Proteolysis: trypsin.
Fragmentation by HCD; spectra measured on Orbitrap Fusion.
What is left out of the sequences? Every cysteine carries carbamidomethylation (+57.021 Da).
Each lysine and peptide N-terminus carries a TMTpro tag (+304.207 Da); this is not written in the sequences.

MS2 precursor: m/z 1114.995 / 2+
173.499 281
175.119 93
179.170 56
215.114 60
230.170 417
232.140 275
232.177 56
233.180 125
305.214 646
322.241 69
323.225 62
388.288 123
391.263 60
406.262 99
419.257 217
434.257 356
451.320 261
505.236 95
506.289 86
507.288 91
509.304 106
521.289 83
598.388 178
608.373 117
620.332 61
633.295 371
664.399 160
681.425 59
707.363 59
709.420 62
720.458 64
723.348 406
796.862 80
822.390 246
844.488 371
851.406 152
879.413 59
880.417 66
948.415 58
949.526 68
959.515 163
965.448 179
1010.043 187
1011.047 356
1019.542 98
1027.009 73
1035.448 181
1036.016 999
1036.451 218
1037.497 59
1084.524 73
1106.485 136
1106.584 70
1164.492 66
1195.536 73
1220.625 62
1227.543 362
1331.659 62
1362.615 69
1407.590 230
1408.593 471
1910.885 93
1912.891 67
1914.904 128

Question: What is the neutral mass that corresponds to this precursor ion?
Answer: 2227.975 Da, i.e. (m/z − 1.00728) × 2.

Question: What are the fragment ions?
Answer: 175.119 -> y1 | 232.140 -> y2 | 505.236 -> y5 | 633.295 -> y7 | 948.415 -> y9 | 1035.448 -> y10 | 1164.492 -> y11 | 1407.590 -> y13 | 419.257 -> b1 | 506.289 -> b2 | 620.332 -> b3 | 707.363 -> b4 | 822.390 -> b5 | 879.413 -> b6 | 215.114 -> y2-17 | 391.263 -> a1 | 1106.485 -> precursor-17^2 | 305.214 -> intact tag | 880.417 -> b6 iso1 | 1036.451 -> y10 iso1

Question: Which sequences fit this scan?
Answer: NSNSDGWESWEGASGEGR, very strong, 99%

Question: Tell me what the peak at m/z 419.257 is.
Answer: Identity of m/z 419.257: b1 - the first residue (N), charge 1+.

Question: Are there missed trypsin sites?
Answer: No site was missed.

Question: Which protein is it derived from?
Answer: ADP-ribosylation factor GTPase-activating protein 1 (Arfgap1, Q62848), residues 376 to 393.